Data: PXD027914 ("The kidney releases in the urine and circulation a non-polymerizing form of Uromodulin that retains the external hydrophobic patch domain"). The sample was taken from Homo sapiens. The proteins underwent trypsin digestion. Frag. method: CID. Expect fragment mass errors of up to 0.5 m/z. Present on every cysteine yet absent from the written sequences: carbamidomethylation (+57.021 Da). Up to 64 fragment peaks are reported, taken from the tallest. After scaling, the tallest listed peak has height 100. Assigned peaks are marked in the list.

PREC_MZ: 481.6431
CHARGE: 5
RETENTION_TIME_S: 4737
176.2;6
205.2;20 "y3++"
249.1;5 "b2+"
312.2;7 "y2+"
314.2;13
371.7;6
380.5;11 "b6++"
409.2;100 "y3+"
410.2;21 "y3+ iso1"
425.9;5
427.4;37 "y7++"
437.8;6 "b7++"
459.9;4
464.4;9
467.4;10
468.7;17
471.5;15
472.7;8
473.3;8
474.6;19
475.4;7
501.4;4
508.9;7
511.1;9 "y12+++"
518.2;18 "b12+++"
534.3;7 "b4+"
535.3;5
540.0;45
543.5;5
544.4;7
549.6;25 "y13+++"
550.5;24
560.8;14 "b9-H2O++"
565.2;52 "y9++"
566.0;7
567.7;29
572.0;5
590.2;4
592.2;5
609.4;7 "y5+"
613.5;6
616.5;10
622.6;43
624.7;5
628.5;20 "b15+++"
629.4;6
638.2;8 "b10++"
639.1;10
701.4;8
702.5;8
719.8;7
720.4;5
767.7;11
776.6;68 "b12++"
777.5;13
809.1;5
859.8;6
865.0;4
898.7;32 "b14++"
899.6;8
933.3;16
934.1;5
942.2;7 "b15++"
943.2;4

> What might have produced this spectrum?
FTREPQDTYHYLPFSLPHR, confident